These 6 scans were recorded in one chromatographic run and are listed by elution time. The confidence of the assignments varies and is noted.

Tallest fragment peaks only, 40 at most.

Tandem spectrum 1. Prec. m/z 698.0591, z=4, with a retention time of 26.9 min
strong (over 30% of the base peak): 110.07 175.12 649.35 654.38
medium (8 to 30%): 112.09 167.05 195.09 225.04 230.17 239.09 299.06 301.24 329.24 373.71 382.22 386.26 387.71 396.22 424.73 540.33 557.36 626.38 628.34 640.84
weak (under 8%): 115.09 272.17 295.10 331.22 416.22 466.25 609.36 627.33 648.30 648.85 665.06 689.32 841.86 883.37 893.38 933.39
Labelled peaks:
ion	m/z
y1 +R	175.12
y2 +R	331.22
y5 +DSD	648.30
b1 +(tmt)-V	329.24
b2 +G	386.26
b4 +PG	540.33
b5 +N	654.38
b6++ +H	396.22
b7++ +G	424.73
y8-H2O	933.39
b6-NH3++	387.71
b7-NH3++	416.22
b8-H3PO4++	466.25
a1	301.24
a5	626.38
int HG	195.09
imm(H)	110.07
imm(R-NH3)	112.09
whole tag	230.17
Peptide: (tmt)-VGPGNHGT(ph)EGSGGERHSDTDSDRR
Chance of being right: 0.40
Next best: (tmt)-VGPGNHGTEGSGGERHS(ph)DTDSDRR, 0.20; (tmt)-VGPGNHGTEGSGGERHSDT(ph)DSDRR, 0.15; (tmt)-VGPGNHGTEGS(ph)GGERHSDTDSDRR, 0.10
Positional isomers that this scan does not fully resolve.
Source protein: Translocation protein SEC62 (SEC62, Q99442); Location: 325-348; Taxon: Homo sapiens

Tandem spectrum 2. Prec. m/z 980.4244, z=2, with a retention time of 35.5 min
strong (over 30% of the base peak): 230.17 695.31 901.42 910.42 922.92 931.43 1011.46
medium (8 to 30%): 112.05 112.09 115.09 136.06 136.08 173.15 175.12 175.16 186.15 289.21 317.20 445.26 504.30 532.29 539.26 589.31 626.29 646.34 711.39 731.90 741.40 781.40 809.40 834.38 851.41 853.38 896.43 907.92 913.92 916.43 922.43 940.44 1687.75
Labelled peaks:
ion	m/z
y1 +R	175.12
y5	539.26
y6 +S	626.29
b1 +(tmt)-S	317.20
b2 +Q	445.26
b3 +S	532.29
b4 +G	589.31
b5 +G	646.34
b6 +Y	809.40
b7 +S	896.43
b8 +D	1011.46
y7-H3PO4	695.31
y8-H3PO4	851.41
b15-H3PO4	1687.75
a1	289.21
a3	504.30
a6	781.40
parent-H3PO4++	931.43
imm(R-NH3)	112.09
imm(Y)	136.08
whole tag	230.17
Peptide: (tmt)-SQSGGYSDRS(ph)SGGSYR
Chance of being right: 0.85
Next best: (tmt)-SQSGGYSDRSS(ph)GGSYR, 0.15
Positional isomers that this scan does not fully resolve.
Calculated mass: 1958.8323 Da; Source protein: Cold-inducible RNA-binding protein (CIRBP, Q14011); Location: 146-161; Taxon: Homo sapiens

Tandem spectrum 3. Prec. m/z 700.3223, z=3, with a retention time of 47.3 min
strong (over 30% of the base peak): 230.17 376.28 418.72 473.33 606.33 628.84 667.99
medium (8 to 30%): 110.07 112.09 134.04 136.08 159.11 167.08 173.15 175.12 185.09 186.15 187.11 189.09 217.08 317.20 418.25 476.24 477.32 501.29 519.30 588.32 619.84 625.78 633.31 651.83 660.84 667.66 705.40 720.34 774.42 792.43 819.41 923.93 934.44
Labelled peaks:
ion	m/z
y1 +R	175.12
b1 +(tmt)-S	317.20
b2 +T	418.25
b3 +T	519.30
b4 +S	606.33
b5 +V	705.40
b6 +S	792.43
y7-H3PO4++	418.72
y8-H3PO4++	476.24
b3-H2O	501.29
b4-H2O	588.32
b6-H2O	774.42
parent-H3PO4+++	667.66
imm(R-NH3)	112.09
imm(Y)	136.08
whole tag	230.17
Peptide: (tmt)-STTSVSEEDVS(ph)SRYSR
Chance of being right: 0.40
Next best: (tmt)-STTSVSEEDVSSRYS(ph)R, 0.30; (tmt)-STTSVSEEDVSS(ph)RYSR, 0.30
Positional isomers that this scan does not fully resolve.
Source protein: PRKC apoptosis WT1 regulator protein (PAWR, Q96IZ0); Location: 228-243; Taxon: Homo sapiens

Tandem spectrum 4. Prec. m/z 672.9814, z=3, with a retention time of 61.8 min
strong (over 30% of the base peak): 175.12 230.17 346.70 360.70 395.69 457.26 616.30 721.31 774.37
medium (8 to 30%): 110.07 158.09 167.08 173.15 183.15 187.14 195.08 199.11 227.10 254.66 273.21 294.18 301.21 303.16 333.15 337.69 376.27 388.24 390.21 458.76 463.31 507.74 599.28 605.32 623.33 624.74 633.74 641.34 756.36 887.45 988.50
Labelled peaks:
ion	m/z
y1 +R	175.12
y3 +SQ	390.21
y5 +PE	616.30
y7 +GT	774.37
y8 +I	887.45
y9 +T	988.50
b1 +(tmt)-A	301.21
b2 +S	388.24
y1-NH3	158.09
y5-NH3	599.28
y7-H2O	756.36
b3-H3PO4	457.26
b5-H3PO4	721.31
a1	273.21
whole tag	230.17
Peptide: (tmt)-ASS(ph)PS(ph)PLTIGTPESQR
Chance of being right: 0.95
Calculated mass: 2015.9169 Da; Source protein: mRNA-decapping enzyme 1A (DCP1A, Q9NPI6); Location: 521-536; Taxon: Homo sapiens

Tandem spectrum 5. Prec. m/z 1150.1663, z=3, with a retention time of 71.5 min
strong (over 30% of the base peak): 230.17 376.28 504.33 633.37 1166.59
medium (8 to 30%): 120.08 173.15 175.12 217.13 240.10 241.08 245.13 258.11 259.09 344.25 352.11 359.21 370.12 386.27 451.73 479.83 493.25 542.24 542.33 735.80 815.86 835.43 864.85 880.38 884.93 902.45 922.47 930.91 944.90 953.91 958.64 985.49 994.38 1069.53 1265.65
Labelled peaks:
ion	m/z
y1 +K(tmt)	376.28
y2 +Q	504.33
y3 +E	633.37
y5 +SD	835.43
y6 +S	922.47
y7 +F	1069.53
y8 +P	1166.59
y9 +V	1265.65
b1 +(tmt)-R	386.27
b3-H3PO4	542.33
b7-H3PO4	902.45
b7-H3PO4++	451.73
b8-H3PO4++	542.24
b11-H3PO4++	735.80
b13-H3PO4++	864.85
int PF-CO	217.13
int EQ-H2O	240.10
int EE-H2O	241.08
int PF	245.13
int EQ	258.11
int EE	259.09
imm(F)	120.08
whole tag	230.17
Peptide: (tmt)-RSS(ph)TSGDT(ph)EEEEEEEVVPFSSDEQK(tmt)
Chance of being right: 0.35
Next best: (tmt)-RS(ph)STSGDT(ph)EEEEEEEVVPFSSDEQK(tmt), 0.25; (tmt)-RSSTS(ph)GDT(ph)EEEEEEEVVPFSSDEQK(tmt), 0.15; (tmt)-RSST(ph)SGDT(ph)EEEEEEEVVPFSSDEQK(tmt), 0.10
Positional isomers that this scan does not fully resolve.
Source protein: Zinc finger protein 185 (ZNF185, O15231); Location: 151-175; Taxon: Homo sapiens

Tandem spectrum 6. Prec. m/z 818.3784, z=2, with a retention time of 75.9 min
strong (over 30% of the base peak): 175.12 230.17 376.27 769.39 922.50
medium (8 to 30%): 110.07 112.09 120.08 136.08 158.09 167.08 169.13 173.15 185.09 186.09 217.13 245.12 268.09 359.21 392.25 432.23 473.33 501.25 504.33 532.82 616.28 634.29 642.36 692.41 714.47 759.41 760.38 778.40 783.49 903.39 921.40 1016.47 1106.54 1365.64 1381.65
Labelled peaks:
ion	m/z
y1 +R	175.12
y6	692.41
y8 +TE	922.50
b2 +(tmt)-SD	432.23
y1-NH3	158.09
y2-NH3	245.12
y10-H3PO4	1106.54
b3-H3PO4	501.25
b4-H3PO4	616.28
b7-H3PO4	903.39
b8-H3PO4	1016.47
parent-H3PO4++	769.39
imm(R-NH3)	112.09
imm(F)	120.08
whole tag	230.17
Peptide: (tmt)-SDS(ph)DTEGLLFSR
Chance of being right: 0.95
Calculated mass: 1634.7392 Da; Source protein: Band 4.1-like protein 1 (EPB41L1, Q9H4G0); Location: 648-659; Taxon: Homo sapiens

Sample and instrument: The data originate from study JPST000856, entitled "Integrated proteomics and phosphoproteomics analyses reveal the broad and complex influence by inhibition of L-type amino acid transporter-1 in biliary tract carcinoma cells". Sample origin: Homo sapiens. Four biliary tract cancer cell lines were treated with the LAT1-specific inhibitor JPH203 to examine changes in protein expression and phosphorylation signalling. Treated and control samples of each cell line were labelled with tandem mass tags and analysed as whole proteome and as IMAC-enriched phosphoproteome, each labelled set split into several fractions. Conditions of this sample: strain: HuCCT1; material: biliary tract cancer cells; extract: IMAC phosphopeptide enrichment. Digestion protease: trypsin. Measurements were performed with Q Exactive as the instrument.